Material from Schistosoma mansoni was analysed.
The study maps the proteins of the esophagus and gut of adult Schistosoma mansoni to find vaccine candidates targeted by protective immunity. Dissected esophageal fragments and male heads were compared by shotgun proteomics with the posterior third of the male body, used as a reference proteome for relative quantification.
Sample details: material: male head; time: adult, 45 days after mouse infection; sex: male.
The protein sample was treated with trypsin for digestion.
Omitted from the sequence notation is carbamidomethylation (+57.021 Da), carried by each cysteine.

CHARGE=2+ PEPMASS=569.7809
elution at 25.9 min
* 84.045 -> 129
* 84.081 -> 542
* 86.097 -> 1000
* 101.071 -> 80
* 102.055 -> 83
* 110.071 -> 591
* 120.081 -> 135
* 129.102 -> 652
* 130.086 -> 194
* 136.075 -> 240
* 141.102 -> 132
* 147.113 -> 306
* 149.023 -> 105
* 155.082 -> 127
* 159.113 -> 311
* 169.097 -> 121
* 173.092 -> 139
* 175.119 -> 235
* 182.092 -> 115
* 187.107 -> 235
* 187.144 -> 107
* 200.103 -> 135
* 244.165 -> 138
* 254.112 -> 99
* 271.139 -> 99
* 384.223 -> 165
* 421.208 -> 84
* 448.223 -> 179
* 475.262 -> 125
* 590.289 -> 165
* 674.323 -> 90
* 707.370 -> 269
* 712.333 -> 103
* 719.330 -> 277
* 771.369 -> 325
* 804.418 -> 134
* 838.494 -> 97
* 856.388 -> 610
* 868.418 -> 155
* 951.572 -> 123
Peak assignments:
y1: 147.113
y4: 448.223
y6: 674.323
y7: 771.369
y8: 868.418
b2: 200.103
b3: 271.139
y1-H2O: 129.102
y1-NH3: 130.086
y4-CH4SO: 384.223
y7-CH4SO: 707.370
b2-H2O: 182.092
b3-NH3: 254.112
a1: 101.071
Imm-E-H2O: 84.045
Imm-K-NH3: 84.081
Imm-E: 102.055
Peptide call: QAAPPPEPGM[+15.9949]K
Confidence: 99%
Modifications: oxidation on M10
Elemental formula: C49H79N13O16S
Precursor mass error: -1.4 ppm
Share of listed intensity explained: 40%
Protein match: Putative pdz and lim domain protein (G4VPH8)